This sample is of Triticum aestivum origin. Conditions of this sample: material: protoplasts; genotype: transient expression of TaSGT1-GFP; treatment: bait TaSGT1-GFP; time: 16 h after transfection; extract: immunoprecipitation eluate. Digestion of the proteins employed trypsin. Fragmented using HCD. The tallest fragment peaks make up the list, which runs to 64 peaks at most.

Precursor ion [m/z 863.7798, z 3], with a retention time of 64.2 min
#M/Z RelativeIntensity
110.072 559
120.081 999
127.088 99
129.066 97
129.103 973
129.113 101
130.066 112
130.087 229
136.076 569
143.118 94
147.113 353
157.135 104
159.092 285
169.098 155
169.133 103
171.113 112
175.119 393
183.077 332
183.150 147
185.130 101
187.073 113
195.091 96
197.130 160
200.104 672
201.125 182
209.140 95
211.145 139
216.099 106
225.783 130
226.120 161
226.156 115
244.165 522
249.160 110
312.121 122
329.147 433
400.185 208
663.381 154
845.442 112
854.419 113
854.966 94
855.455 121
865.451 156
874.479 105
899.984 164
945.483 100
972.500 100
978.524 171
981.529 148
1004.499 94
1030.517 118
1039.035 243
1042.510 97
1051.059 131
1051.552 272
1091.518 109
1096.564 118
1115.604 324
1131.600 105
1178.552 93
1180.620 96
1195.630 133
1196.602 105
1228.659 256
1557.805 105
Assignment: AQEAIDYGLADTILHSLDGSFKPK
Estimated confidence: very strong
Elemental formula: C116H181N29O38
Backbone bonds with an ion: 13 of 23
Measured neutral mass: 2588.318 Da
Order taken from the database: A1-Q2, G8-A10, D11-I13, S16-D18, G19-K22
Fragment ions: 147.113 (y1); 244.165 (y2); 663.381 (y6); 978.524 (y9); 1115.604 (y10); 1228.659 (y11); 1557.805 (y14); 899.984 (y17^2); 981.529 (y18^2); 1039.035 (y19^2); 1195.630 (y22^2); 200.104 (b2); 329.147 (b3); 400.185 (b4); 129.103 (y1-18); 130.087 (y1-17); 226.156 (y2-18); 874.479 (y8-17); 972.500 (y18-18^2); 1030.517 (y19-17^2); 183.077 (b2-17); 312.121 (b3-17); 143.118 (int. GL-28); 157.135 (int. AI-28); 171.113 (int. GL); 185.130 (int. AI); 187.073 (int. AD); 201.125 (int. SL); 110.072 (H immonium); 120.081 (F immonium); 136.076 (Y immonium)